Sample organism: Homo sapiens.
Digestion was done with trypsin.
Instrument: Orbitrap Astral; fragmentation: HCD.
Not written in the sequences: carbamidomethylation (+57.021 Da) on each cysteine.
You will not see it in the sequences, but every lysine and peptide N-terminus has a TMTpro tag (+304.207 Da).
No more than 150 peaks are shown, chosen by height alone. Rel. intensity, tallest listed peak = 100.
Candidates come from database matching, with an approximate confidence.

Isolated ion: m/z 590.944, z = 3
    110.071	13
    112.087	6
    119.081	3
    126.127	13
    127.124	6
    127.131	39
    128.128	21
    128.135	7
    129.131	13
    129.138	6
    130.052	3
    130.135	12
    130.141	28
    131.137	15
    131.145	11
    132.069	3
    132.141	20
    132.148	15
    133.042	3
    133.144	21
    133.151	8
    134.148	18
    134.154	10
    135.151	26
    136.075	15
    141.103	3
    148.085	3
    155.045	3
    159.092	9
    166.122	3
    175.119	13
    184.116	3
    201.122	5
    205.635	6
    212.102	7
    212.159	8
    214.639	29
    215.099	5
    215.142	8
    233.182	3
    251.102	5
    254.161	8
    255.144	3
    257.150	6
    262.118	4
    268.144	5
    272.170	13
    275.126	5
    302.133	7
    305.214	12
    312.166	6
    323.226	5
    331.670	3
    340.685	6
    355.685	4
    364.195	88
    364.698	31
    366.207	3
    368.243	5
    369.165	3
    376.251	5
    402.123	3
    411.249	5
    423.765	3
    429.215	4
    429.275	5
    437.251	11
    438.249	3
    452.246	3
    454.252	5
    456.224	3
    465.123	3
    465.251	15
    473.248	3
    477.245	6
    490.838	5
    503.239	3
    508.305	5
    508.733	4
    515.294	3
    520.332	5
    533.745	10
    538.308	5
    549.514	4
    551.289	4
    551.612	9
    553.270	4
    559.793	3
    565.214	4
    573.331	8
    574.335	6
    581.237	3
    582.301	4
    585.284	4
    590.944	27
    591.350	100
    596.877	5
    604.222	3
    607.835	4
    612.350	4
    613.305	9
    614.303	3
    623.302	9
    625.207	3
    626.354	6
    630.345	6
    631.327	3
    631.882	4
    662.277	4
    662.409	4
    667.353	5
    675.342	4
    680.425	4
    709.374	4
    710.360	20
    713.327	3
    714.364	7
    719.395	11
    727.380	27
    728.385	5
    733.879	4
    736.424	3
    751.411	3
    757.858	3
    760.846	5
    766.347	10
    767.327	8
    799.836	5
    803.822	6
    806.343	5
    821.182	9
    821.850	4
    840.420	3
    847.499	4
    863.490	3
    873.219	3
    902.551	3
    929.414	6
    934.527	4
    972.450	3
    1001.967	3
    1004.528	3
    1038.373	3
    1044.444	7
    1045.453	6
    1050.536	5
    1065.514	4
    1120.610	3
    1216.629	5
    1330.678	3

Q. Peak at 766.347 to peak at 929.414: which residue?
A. The difference is 163.067, which corresponds to tyrosine (Y), residue mass 163.063.

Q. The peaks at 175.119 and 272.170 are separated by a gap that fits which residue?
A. Gap: 97.051 | Match: proline (P) | Residue mass: 97.053

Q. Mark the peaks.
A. 175.119 = y1 +R, 272.170 = y2 +P, 214.639 = y3(2+) +R, 727.380 = y6 +PSD, 364.195 = y6(2+), 503.239 = y8(2+) +YD, 465.251 = b1 +C, 766.347 = b3 +WD, 929.414 = b4 +Y, 1044.444 = b5 +D, 254.161 = y2-18, 255.144 = y2-17, 411.249 = y3-17, 613.305 = y5-17, 709.374 = y6-18, 710.360 = y6-17, 355.685 = y6-17(2+), 437.251 = a1, 590.944 = precursor(3+), 553.270 = int PSDRP, 112.087 = Imm-R-17, 133.042 = Imm-C(cam), 136.075 = Imm-Y, 159.092 = Imm-W, 305.214 = intact tag, 126.127 = reporter ion, 127.124 = reporter ion, 127.131 = reporter ion, 128.128 = reporter ion, 128.135 = reporter ion, 129.131 = reporter ion, 129.138 = reporter ion, 130.135 = reporter ion, 130.141 = reporter ion, 131.137 = reporter ion, 131.145 = reporter ion, 132.141 = reporter ion, 132.148 = reporter ion, 133.144 = reporter ion, 133.151 = reporter ion, 134.148 = reporter ion, 134.154 = reporter ion, 135.151 = reporter ion, 215.142 = y3(2+) 13C, 364.698 = y6(2+) 13C, 614.303 = y5-17 13C, 728.385 = y6 13C, 1045.453 = b5 13C

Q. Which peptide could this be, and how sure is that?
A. CWDYDPSDRPR
Est. probability: 99%

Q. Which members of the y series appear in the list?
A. y1, y2, y3, y6 and y8.

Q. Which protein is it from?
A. Protein-tyrosine kinase 2-beta (PTK2B, Q14289), residues 661 to 671.

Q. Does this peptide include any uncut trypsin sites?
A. No.

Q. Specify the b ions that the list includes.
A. b1, b3, b4 and b5.